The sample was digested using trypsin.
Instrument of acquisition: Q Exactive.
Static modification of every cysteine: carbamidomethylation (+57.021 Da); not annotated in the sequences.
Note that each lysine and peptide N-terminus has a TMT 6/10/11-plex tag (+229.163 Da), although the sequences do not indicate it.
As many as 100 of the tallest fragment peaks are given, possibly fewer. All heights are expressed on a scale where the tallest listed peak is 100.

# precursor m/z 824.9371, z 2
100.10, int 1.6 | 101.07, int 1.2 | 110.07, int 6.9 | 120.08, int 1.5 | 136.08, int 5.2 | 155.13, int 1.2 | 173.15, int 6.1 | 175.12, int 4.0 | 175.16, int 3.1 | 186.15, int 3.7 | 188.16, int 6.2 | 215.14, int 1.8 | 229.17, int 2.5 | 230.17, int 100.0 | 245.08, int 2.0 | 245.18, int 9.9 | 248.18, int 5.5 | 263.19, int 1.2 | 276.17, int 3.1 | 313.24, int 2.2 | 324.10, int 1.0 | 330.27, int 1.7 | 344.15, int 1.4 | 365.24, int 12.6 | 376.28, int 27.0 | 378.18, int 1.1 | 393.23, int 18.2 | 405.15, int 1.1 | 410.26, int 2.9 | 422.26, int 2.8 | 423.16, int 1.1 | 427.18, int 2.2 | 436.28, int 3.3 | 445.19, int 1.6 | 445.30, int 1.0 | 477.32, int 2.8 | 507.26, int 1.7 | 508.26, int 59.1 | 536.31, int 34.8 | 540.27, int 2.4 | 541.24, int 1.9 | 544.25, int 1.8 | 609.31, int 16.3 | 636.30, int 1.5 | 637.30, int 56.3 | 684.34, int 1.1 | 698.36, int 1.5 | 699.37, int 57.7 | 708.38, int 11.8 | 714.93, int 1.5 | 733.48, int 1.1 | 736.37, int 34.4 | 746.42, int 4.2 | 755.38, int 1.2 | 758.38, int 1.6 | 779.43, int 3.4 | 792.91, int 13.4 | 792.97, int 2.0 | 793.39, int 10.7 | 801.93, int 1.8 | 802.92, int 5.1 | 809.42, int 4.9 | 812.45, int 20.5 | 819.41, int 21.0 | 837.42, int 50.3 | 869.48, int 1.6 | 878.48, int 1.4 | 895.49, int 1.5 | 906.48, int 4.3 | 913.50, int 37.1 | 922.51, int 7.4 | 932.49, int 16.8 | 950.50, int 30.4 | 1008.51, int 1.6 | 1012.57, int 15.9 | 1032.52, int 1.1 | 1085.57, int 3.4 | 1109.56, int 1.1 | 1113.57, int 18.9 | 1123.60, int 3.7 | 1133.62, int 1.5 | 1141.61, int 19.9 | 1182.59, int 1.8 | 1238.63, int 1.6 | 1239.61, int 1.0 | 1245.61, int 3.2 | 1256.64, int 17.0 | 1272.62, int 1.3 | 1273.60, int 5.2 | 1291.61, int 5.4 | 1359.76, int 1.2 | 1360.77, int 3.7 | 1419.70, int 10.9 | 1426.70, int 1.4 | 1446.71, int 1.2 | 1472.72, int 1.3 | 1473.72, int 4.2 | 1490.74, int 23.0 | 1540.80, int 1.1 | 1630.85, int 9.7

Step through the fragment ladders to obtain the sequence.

At charge 2+, a precursor m/z of 824.9371 gives a neutral mass of 1647.860 Da.

For the y series, read from the C-terminus and start from water plus a proton (19.018):
y1 376.28: +357.26 = K(+229.16)
y2 536.31: +160.03 = C(+57.02)
y3 699.37: +163.06 = Y
y4 812.45: +113.08 = L/I
y5 913.50: +101.05 = T
y6 1012.57: +99.07 = V
y7 1141.61: +129.04 = E
y8 1256.64: +115.03 = D
Final y -> MH+: 392.23 = Y with the terminal +229.16

The b series is read from the N-terminus and starts from a proton (1.007):
b1 393.23: +392.22 = Y with the terminal +229.16
b2 508.26: +115.03 = D
b3 637.30: +129.04 = E
b4 736.37: +99.07 = V
b5 837.42: +101.05 = T
b6 950.50: +113.08 = L/I
b7 1113.57: +163.07 = Y
b8 1273.60: +160.03 = C(+57.02)
Delta mass, final b ion to full peptide (MH+ minus water): 357.26 = K(+229.16)

The matching peptide is YDEVTIYCK; 1647.858 Da is its calculated mass. The masses do not tell L from I, so that choice is not read from the ladders.

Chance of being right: 99%
Peak annotations: 376.28 (y1 +K) | 536.31 (y2 +C) | 699.37 (y3 +Y) | 812.45 (y4 +I) | 913.50 (y5 +T) | 1012.57 (y6 +V) | 1141.61 (y7 +E) | 1256.64 (y8 +D) | 393.23 (b1 +Y) | 508.26 (b2 +D) | 637.30 (b3 +E) | 736.37 (b4 +V) | 837.42 (b5 +T) | 950.50 (b6 +I) | 1113.57 (b7 +Y) | 1273.60 (b8 +C) | 895.49 (y5-H2O) | 1123.60 (y7-H2O) | 1238.63 (y8-H2O) | 1239.61 (y8-NH3) | 819.41 (b5-H2O) | 932.49 (b6-H2O) | 365.24 (a1) | 609.31 (a3) | 708.38 (a4) | 809.42 (a5) | 922.51 (a6) | 1085.57 (a7) | 1245.61 (a8) | 215.14 (int. TI) | 245.08 (int. DE) | 324.10 (int. YC) | 344.15 (int. DEV) | 445.19 (int. DEVT) | 136.08 (imm. Y) | 230.17 (whole tag)